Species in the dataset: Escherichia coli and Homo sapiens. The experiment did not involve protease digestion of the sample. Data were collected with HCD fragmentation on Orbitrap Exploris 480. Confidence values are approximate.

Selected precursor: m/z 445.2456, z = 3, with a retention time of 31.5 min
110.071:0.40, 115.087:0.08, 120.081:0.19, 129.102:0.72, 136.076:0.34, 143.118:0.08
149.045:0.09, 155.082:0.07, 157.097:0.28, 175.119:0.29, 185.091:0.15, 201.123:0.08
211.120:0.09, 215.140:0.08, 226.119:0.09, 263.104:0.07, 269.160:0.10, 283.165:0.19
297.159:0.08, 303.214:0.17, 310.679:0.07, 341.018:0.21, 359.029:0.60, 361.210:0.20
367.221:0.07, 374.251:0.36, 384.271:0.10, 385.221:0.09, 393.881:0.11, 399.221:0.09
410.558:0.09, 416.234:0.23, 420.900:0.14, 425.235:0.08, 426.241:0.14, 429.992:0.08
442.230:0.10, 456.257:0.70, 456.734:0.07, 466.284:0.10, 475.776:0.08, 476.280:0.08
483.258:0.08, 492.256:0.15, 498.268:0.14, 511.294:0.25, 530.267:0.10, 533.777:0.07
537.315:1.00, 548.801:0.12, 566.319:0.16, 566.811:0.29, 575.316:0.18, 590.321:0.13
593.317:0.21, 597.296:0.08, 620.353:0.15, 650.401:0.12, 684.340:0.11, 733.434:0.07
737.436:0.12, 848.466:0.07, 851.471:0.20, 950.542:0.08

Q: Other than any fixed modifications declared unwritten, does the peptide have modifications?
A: No, nothing to report.

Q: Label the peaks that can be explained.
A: y(3) +KRY = 466.284 | y(4) +A = 537.315 | y(4)^2+ = 269.160 | y(5) +I = 650.401 | y(6) +S = 737.436 | y(7) +N = 851.471 | y(7)^2+ = 426.241 | y(8) +V = 950.542 | y(8)^2+ = 475.776 | y(9)^2+ +A = 511.294 | y(10)^2+ +Q = 575.316 | y(11)^3+ +P = 416.234 | b(2) +SP = 185.091 | b(5) +QAV = 483.258 | b(6) +N = 597.296 | b(7) +S = 684.340 | y(10)-H2O^2+ = 566.319 | y(10)-NH3^2+ = 566.811 | a(2) = 157.097 | int(PQA) = 297.159 | immonium Y = 136.076 | y(8)^2+ M+1 = 476.280

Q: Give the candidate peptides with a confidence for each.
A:
* SPQAVNSIAKRY [0.99]